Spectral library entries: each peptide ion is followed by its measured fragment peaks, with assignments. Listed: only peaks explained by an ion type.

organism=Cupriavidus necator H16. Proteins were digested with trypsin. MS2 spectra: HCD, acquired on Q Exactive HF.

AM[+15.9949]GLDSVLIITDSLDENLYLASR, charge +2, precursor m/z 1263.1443
175.119 7 y1
219.080 9 b2
262.151 8 y2
276.101 9 b3
318.149 4 M[+15.9949]GL internal
333.188 13 y3
361.190 9 a4
389.186 6 b4
433.175 16 M[+15.9949]GLD internal
440.214 3 b5-CH4SO
446.272 13 y4
486.202 3 b5-H2O
504.212 19 b5
527.248 3 b6-CH4SO
573.230 4 b6-H2O
609.337 12 y5
626.314 7 b7-CH4SO
662.317 8 a7
672.302 13 b7-H2O
690.313 15 b7
722.422 5 y6
739.398 8 b8-CH4SO
775.401 6 a8
785.386 15 b8-H2O
803.396 26 b8
836.462 9 y7
852.482 5 b9-CH4SO
888.489 4 a9
898.469 10 b9-H2O
916.482 18 b9
965.501 18 y8
1029.568 6 b10
1080.533 15 y9
1193.617 10 y10
1280.648 30 y11
1395.676 27 y12
1478.708 4 y13-H2O
1479.704 4 y13-NH3
1496.723 86 y13
1591.795 6 y14-H2O
1609.808 100 y14
1722.892 54 y15
1835.978 61 y16
1935.044 8 y17
2022.075 9 y18
2137.101 7 y19
Posterior probability: 0.99

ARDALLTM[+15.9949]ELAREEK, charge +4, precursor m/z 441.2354
129.102 42 y1-H2O
130.086 31 y1-NH3
147.113 31 y1
187.144 9 LT-CO internal
197.129 11 LT-H2O internal
215.139 21 LT internal
249.090 7 TM[+15.9949] internal
258.145 12 y2-H2O
276.155 9 y2
343.173 20 b3
386.215 10 a4
414.210 61 b4
436.734 64 prec-H2O++++
436.984 38 prec-H2O++++ 13C
479.254 12 y8-CH4SO++
499.299 28 a5
511.253 24 y8++
527.294 100 b5
529.778 30 y9-CH4SO++
561.777 51 y9++
586.319 9 y10-CH4SO++
609.314 9 y10-H2O++
612.383 7 a6
618.320 17 y10++
632.336 16 y5
640.379 18 b6
745.419 13 y6
874.464 22 y7
Posterior probability: 0.99

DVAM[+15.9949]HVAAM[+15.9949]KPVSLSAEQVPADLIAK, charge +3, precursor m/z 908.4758
187.108 10 a2
197.129 6 PV internal
215.103 7 b2
218.150 20 y2
284.124 18 PAD internal
284.161 7 PVS internal
286.139 12 b3
325.223 4 KPV internal
331.234 10 y3
397.208 12 PADL internal
433.174 7 b4
444.318 13 y4
506.235 5 b5-CH4SO
510.292 8 PADLI internal
542.240 8 a5
570.234 15 b5
605.304 8 b6-CH4SO
641.309 7 a6
669.302 29 b6
676.340 5 b7-CH4SO
727.435 100 y7
740.339 20 b7
741.876 7 b14++
785.393 5 b15++
811.375 16 b8
819.459 8 y16++
826.504 27 y8
885.432 11 b17++
887.142 21 prec-CH4SO+++
894.412 11 b9-CH4SO
902.473 5 prec-H2O+++
902.804 9 prec-NH3+++
937.540 9 y9-NH3
949.461 18 b18++
954.562 18 y9
958.410 23 b9
989.991 4 b19-H2O++
996.063 5 y20-CH4SO++
998.995 21 b19++
1022.504 7 b10-CH4SO
1028.061 13 y20++
1077.595 7 y21++
1083.607 28 y10
1086.506 11 b10
1140.553 7 b22++
1146.126 8 y22++
1154.643 27 y11
1241.674 40 y12
1354.756 11 y13
1441.791 19 y14
1637.914 13 y16
Posterior probability: 0.99

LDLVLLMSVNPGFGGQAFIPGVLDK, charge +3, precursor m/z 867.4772
185.165 4 LV-CO internal
201.124 2 a2
212.103 2 NP internal
213.160 5 LV internal
227.175 3 LL internal
229.118 8 b2
243.109 3 GGQ internal
254.150 8 PGV internal
262.140 7 y2
301.151 3 SVN internal
302.150 3 PGF internal
326.244 6 LVL internal
328.187 8 DLV internal
342.202 25 b3
359.172 2 PGFG internal
367.234 5 IPGV internal
375.224 13 y3
413.275 6 a4
416.193 4 NPGF internal
432.191 3 MSVN internal
441.271 21 b4
482.261 10 PGVLD internal
526.360 5 a5
531.314 3 y5
544.252 11 PGFGGQ internal
554.355 20 b5
610.358 6 y6-H2O
628.366 100 y6
639.444 3 a6
667.439 12 b6
741.451 17 y7
751.904 24 y15++
798.479 6 b7
808.926 3 y16++
888.519 23 y8
959.558 19 y9
966.570 3 b9-H2O
1087.618 3 y10
1144.642 6 y11
1201.658 16 y12
1348.732 3 y13
1405.749 3 y14
1502.800 10 y15
Posterior probability: 0.99